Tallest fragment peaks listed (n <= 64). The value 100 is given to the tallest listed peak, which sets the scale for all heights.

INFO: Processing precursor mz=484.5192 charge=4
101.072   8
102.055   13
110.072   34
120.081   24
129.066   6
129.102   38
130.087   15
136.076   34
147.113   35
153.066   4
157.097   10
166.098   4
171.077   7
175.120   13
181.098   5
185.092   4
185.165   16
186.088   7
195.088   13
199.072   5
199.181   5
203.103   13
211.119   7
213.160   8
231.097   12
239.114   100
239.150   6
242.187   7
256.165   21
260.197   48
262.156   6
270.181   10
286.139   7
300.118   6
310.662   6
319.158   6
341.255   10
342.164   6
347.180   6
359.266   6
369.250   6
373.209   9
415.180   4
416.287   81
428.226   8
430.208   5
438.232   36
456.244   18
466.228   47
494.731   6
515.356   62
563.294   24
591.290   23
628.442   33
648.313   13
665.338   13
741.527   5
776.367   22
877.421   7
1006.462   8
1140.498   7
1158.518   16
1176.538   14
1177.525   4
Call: VRDGYGQTESTLLVGVLK
Chance of being right: 0.99
Other possibilities: none
Chemical formula: C85H143N23O28 | Calculated mass: 1934.0473 Da | Error: +0.2 ppm | Backbone bonds with an ion: 13 of 17 | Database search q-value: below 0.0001 | Species: Bacillus subtilis
Peak assignments: 147.113 y1, 260.197 y2, 359.266 y3, 416.287 y4, 515.356 y5, 628.442 y6, 741.527 y7, 428.226 b4, 591.290 b5, 648.313 b6, 776.367 b7, 877.421 b8, 1006.462 b9, 129.102 y1-H2O, 130.087 y1-NH3, 242.187 y2-H2O, 341.255 y3-H2O, 239.150 b2-NH3, 120.081 b2-NH3(2+), 430.208 b8-H2O(2+), 494.731 b9-H2O(2+), 1176.538 b11-H2O, 1177.525 b11-NH3, 563.294 a5, 157.097 int. VG, 185.165 int. LV-CO, 186.088 int. GQ, 203.103 int. TE-CO, 213.160 int. LV, 231.097 int. TE, 256.165 int. VGV, 270.181 int. LVG, 369.250 int. LVGV, 101.072 imm. Q, 102.055 imm. E, 136.076 imm. Y

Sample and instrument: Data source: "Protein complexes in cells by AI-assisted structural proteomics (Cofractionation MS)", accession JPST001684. Material from Bacillus subtilis subsp. subtilis str. 168 was analysed. Sample details: strain: 168. Proteolytic enzyme: trypsin. Run on Q Exactive.